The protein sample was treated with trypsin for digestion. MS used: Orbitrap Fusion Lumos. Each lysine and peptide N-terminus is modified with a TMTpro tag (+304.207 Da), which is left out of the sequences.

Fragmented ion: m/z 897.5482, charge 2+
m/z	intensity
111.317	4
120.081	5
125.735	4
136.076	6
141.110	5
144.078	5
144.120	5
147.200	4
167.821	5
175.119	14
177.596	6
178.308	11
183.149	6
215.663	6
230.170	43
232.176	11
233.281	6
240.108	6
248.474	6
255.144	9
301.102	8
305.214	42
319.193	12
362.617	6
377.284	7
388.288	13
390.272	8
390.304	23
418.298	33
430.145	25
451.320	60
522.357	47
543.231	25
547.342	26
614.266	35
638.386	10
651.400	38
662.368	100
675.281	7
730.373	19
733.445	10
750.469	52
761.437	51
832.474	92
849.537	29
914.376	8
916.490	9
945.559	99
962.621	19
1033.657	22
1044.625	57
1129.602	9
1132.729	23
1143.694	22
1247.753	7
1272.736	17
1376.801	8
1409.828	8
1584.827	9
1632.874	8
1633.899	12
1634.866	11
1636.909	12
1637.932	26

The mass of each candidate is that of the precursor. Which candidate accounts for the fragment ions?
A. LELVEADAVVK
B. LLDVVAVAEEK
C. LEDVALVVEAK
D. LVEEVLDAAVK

Answer: C

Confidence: 99%
Ion assignments: 305.214 is whole tag | 390.304 is a1 | 418.298 is b1 | 451.320 is y1 | 522.357 is y2 | 547.342 is b2 | 651.400 is y3 | 662.368 is b3 | 733.445 is y4-NH3 | 750.469 is y4 | 761.437 is b4 | 832.474 is b5 | 849.537 is y5 | 945.559 is b6 | 962.621 is y6 | 1033.657 is y7 | 1044.625 is b7 | 1132.729 is y8 | 1143.694 is b8 | 1247.753 is y9 | 1272.736 is b9 | 1376.801 is y10